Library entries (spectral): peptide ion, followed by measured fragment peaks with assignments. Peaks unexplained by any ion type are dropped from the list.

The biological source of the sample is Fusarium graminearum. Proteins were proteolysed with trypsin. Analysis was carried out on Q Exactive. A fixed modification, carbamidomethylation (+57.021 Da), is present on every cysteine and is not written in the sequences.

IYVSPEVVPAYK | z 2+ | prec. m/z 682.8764
129.103 10 y1-H2O
130.087 5 y1-NH3
136.076 75 Y immonium
147.113 9 y1
169.098 8 internal PA
185.092 4 internal SP
187.108 11 internal VS
199.108 4 internal PE-CO
227.103 14 internal PE
235.145 10 internal YV-CO
249.160 92 a2
263.140 6 internal YV
277.155 83 b2
310.177 15 y2
314.135 6 internal SPE
326.172 16 internal PEV
332.161 11 internal PAY
350.173 10 internal YVS
376.224 10 b3
413.204 11 internal VSPE
425.242 9 internal PEVV
451.754 27 y8^2
478.268 100 y4
577.337 14 y5
676.410 10 y6
805.448 7 y7
902.500 31 y8
989.534 27 y9
1088.604 17 y10
Reliability: 99%

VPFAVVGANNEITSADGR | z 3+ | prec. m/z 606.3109
169.134 14 a2
175.120 16 y1
197.129 18 b2
232.141 100 y2
316.167 33 internal PFA
347.168 13 y3
387.241 18 a4
415.235 50 b4
418.205 23 y4
486.309 18 a5
505.238 57 y5
514.304 62 b5
613.371 30 b6
670.394 21 b7
719.370 86 y7
741.431 18 b8
848.409 12 y8
855.476 20 b9
1098.556 15 b11
Reliability: 98%